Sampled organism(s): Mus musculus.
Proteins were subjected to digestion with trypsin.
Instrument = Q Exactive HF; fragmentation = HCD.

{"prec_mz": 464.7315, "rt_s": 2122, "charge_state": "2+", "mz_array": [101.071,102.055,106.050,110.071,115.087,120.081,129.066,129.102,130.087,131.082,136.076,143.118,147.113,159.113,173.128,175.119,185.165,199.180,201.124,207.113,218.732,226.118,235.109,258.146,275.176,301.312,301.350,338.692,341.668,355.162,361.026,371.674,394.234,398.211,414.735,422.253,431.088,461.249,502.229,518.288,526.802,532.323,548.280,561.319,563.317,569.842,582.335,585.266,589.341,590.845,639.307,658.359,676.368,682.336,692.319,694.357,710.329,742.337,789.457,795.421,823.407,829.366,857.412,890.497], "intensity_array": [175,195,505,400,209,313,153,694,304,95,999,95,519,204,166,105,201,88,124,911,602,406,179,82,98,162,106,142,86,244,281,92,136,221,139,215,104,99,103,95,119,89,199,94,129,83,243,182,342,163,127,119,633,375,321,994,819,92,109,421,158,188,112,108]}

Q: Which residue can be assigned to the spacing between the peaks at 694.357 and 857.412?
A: Measured gap 163.055 versus residue mass 163.063: a match to tyrosine (Y).

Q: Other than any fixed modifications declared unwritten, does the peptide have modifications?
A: None to report.

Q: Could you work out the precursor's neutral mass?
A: Result 927.448 Da; calc: (m/z − 1.00728) × 2.

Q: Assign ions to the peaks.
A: 106.050 is y1+; 563.317 is y5+; 694.357 is y6+; 857.412 is y7+; 235.109 is b2+; 710.329 is b6+; 823.407 is b7+; 201.124 is y2-H2O+; 692.319 is b6-H2O+; 207.113 is a2+; 682.336 is a6+; 795.421 is a7+; 136.076 is imm(Y)

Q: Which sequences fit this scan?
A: AYMRTSIS (98%)

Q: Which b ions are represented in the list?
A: b2, b6 and b7.